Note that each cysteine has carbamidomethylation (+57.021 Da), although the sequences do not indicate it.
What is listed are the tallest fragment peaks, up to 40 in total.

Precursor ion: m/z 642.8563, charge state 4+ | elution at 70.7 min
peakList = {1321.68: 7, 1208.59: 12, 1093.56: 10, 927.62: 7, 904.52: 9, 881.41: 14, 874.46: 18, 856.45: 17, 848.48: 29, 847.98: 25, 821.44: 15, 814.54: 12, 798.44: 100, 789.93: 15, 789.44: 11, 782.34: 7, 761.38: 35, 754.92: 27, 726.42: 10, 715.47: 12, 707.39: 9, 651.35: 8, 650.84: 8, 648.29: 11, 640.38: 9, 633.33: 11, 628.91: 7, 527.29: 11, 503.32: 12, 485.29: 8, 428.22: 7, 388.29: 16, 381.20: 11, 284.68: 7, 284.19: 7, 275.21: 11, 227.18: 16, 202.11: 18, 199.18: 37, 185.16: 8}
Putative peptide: LIADGYQLVSGGTDNHLVLVDLKK, probability 0.99
PTMs: none; Chemical formula: C115H190N30O36; Precursor mass error: +0.1 ppm; Matched intensity: 69%; Backbone bonds with an ion: 13 of 23; Taxon: Ectocarpus siliculosus; Neutral mass: 2567.396 Da; Order taken from the database: A3-Y6, G12-H16, L19-V20
Fragment annotation: 199.18: a_2 | 227.18: b_2 | 275.21: y_2 | 388.29: y_3 | 503.32: y_4 | 633.33: b_6 | 715.47: y_6 | 726.42: y_13++ | 754.92: y_14++ | 761.38: b_7 | 789.44: y_15-H2O++ | 789.93: y_15-NH3++ | 798.44: y_15++ | 814.54: y_7 | 847.98: y_16++ | 848.48: y_16++ M+1 | 856.45: b_8-H2O | 874.46: b_8 | 904.52: y_17++ | 927.62: y_8

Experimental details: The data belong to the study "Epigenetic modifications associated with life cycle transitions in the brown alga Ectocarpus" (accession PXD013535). Taxon: Ectocarpus siliculosus. The sample: strain: Ec32; material: histones from isolated nuclei; extract: acid-extracted histones, SDS-PAGE gel band, protease digest. Cleavage enzyme: trypsin. Acquired on Q Exactive HF-X with HCD.